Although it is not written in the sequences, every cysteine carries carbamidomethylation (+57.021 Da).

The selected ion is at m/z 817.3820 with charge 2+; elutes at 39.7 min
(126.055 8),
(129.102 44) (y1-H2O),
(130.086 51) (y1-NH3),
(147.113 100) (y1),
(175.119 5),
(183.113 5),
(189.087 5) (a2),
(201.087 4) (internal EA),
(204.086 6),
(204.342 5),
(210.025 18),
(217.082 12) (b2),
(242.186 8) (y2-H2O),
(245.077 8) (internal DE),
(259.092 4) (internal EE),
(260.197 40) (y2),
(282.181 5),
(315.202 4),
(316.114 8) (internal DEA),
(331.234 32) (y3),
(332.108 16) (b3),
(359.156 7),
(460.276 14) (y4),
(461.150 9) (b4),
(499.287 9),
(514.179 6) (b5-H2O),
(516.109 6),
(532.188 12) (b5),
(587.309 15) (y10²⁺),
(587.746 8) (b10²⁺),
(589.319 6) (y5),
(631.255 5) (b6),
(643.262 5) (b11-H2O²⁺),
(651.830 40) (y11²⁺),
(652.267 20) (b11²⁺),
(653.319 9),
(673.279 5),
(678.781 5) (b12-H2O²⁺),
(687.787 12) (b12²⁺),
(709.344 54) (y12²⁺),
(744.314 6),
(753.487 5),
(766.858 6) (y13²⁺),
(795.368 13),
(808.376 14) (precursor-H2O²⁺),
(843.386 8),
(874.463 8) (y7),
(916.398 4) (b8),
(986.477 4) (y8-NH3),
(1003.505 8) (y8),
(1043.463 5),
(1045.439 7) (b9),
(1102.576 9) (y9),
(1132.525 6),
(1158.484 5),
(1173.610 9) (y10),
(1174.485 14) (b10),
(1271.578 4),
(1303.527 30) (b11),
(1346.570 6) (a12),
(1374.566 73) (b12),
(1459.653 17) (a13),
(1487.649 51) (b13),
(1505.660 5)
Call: TDDEAVEREEEAIK
Estimated confidence: high
Calculated mass: 1632.7479 Da
Precursor error: +1.0 ppm
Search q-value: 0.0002
Precursor neutral mass: 1632.749 Da
Stretches of unproven order: none

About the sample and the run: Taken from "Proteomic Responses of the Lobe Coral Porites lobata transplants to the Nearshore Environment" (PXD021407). The sample is from Porites lobata. Reciprocal transplant experiment with lobe coral colonies from a polluted nearshore site and a less polluted offshore site, testing whether the populations are locally adapted. Fragments of three colonies per population were back- or cross-transplanted for 30 days (4 origin-by-site treatments) and the coral host proteome was compared. Sample details: material: coral fragment; extract: host S9 post-mitochondrial protein fraction, tryptic digest. Peptides were generated by digestion with trypsin. Acquisition: HCD on Q Exactive.